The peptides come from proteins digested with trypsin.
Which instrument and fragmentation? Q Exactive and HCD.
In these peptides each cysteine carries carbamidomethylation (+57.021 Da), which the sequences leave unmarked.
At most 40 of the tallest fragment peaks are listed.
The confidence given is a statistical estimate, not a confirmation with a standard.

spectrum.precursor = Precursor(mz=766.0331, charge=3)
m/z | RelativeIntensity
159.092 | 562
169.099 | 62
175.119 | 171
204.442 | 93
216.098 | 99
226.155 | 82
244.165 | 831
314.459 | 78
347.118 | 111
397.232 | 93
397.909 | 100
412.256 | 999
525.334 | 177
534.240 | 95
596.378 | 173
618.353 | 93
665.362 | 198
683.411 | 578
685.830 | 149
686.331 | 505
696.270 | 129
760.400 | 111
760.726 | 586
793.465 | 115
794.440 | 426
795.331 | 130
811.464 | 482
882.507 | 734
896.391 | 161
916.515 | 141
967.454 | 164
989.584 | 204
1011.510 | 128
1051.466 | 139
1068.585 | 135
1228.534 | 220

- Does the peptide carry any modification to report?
  Negative.

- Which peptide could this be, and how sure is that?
  GMSHPGEVTATCWAQSALPAPK
Conf.: secure, 99%

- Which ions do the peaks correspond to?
  244.165 is y2+, 412.256 is y4+, 525.334 is y5+, 596.378 is y6+, 683.411 is y7+, 811.464 is y8+, 882.507 is y9+, 1068.585 is y10+, 696.270 is b7+, 795.331 is b8+, 896.391 is b9+, 226.155 is y2-H2O+, 793.465 is y8-H2O+, 794.440 is y8-NH3+, 397.232 is y8-H2O++, 216.098 is internal QS, 347.118 is internal CW, 159.092 is immonium W